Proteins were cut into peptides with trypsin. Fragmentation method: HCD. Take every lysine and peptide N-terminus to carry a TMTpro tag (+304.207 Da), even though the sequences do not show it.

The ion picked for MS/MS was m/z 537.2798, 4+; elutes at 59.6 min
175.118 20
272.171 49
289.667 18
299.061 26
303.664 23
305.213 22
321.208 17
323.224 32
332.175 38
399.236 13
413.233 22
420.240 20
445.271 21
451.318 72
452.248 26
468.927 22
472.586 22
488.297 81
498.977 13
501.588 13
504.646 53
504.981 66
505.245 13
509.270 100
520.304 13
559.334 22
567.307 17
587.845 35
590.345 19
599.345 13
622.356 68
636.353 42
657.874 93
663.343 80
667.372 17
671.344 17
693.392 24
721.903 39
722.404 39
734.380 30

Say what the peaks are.
y1 +K	451.32
y7²⁺	559.33
y8²⁺ +G	587.85
y9²⁺ +S(ph)	671.34
b1 +M(ox)	452.25
b2 +G	509.27
b4 +PG	663.34
b5 +A	734.38
y9-H3PO4²⁺	622.36
y10-H3PO4²⁺	657.87
y11-H3PO4²⁺	693.39
y12-H3PO4²⁺	721.90
b2-CH4SO	445.27
b4-CH4SO	599.35
tag ion	305.21
y12-H3PO4²⁺ iso1	722.40

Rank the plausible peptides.
M(ox)GPGAAS(ph)GGERPNLK, secure

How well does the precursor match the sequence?
The calculated m/z is 537.2797, so the error is +0.1 ppm.

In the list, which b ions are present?
b1, b2, b4 and b5.

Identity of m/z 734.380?
You are looking at b5 at m/z 734.380, which corresponds to the first 5 residues (MGPGA), charge 1+.